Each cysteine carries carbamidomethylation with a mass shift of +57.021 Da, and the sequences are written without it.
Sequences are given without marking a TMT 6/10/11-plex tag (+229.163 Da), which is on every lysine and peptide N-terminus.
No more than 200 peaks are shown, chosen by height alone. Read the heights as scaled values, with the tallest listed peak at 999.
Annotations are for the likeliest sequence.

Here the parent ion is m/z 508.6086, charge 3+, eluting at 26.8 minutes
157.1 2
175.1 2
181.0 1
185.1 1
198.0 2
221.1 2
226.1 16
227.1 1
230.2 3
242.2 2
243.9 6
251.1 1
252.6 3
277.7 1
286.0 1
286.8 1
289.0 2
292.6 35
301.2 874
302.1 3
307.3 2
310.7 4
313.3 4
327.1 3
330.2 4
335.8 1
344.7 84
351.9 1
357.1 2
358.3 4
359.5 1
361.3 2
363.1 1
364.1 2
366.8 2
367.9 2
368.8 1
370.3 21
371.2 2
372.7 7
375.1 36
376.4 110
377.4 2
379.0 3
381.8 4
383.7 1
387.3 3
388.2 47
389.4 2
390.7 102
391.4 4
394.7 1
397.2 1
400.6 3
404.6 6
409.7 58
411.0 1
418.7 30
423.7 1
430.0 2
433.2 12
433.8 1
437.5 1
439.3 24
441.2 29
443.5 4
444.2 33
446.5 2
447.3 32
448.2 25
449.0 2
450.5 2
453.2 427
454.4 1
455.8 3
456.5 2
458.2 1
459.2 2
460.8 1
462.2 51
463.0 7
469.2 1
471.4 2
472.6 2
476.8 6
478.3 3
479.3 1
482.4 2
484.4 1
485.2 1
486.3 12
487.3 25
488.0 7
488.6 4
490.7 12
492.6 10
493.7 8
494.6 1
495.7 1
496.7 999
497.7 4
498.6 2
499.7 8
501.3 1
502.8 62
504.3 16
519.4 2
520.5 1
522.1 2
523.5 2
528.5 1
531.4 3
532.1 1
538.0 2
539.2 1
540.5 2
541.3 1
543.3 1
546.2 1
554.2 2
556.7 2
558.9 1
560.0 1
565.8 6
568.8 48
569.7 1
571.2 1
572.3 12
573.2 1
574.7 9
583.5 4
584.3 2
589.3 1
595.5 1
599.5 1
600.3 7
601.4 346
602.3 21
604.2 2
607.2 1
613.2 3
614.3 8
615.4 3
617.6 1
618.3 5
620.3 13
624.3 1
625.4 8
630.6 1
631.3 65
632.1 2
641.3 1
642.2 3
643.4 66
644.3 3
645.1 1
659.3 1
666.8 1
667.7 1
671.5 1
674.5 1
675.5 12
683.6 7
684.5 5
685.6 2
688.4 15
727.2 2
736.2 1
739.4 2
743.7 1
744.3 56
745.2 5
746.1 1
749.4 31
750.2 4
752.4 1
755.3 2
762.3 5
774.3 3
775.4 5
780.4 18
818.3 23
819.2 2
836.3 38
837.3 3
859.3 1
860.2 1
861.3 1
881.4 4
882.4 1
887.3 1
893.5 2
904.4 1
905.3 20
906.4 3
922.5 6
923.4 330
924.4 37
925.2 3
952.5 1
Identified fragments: y1 = 376.4, y3 = 601.4, y3²⁺ = 301.2, y4²⁺ = 344.7, y5²⁺ = 388.2, b4 = 749.4, b4²⁺ = 375.1, b5 = 836.3, b5²⁺ = 418.7, b6 = 923.4, b6²⁺ = 462.2, y2-NH3 = 487.3, b5-H2O = 818.3, b5-H2O²⁺ = 409.7, b6-H2O = 905.3, y6²⁺ or b6-H2O²⁺ = 453.2, y1 isotope = 377.4, b4 isotope = 750.2, b5-H2O isotope = 819.2, b5 isotope = 837.3, b6-H2O isotope = 906.4, b6 isotope = 924.4
Leading candidate: DFQESSPQK
Posterior probability: 99%
Formula: C61[13C]8H108N14[15N]2O22
Error: +0.4 ppm
Intensity explained: 55%
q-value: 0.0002
Protein's organism: Homo sapiens
Residues the ladder does not order: D1-E4, P7-Q8

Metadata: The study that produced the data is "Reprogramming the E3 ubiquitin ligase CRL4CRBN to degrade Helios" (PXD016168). The sample material stems from Homo sapiens. Recorded for this sample: run type: fraction series; strain: Jurkat; material: cells; health: T-cell acute lymphoblastic leukemia cell line; time: 4 hours; tmt channels: vehicle (DMSO) x3, ALV1 1 µM, ALV2 1 µM; fraction: 1. Proteins were subjected to digestion with trypsin. Instrument: Orbitrap Fusion Lumos; fragmentation: CID. Expect fragment mass errors of up to 0.5 m/z.